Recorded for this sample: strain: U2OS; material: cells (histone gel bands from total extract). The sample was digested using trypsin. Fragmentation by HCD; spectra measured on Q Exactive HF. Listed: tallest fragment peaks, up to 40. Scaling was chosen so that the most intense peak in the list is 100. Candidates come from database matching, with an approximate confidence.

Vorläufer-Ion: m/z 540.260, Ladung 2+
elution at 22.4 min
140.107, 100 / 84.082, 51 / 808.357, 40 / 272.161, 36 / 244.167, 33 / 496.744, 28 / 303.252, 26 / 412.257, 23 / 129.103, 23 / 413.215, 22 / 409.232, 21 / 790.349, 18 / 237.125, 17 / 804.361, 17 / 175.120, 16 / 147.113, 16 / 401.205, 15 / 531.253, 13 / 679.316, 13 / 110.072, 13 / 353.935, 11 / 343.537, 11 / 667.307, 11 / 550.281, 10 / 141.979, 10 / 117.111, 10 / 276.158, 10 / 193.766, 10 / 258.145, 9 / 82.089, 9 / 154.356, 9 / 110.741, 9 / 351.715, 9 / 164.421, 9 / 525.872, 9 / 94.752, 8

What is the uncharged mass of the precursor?
From (m/z − 1.00728) × 2 we get 1078.505 Da.

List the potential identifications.
SK(prop)EEHHEK
Confidence: 0.90

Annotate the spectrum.
84.082 Imm-K-NH3, 808.357 y6, 272.161 b2, 244.167 a2, 496.744 y7^2, 129.103 y1-H2O, 413.215 y3, 790.349 y6-H2O, 804.361 b6, 147.113 y1, 401.205 b3, 531.253 parent-H2O^2, 679.316 y5, 110.072 Imm-H, 667.307 b5, 550.281 y4, 276.158 y2, 258.145 y2-H2O

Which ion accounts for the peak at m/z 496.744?
The m/z 496.744 peak is y7^2, meaning the last 7 residues (KEEHHEK), charge 2+.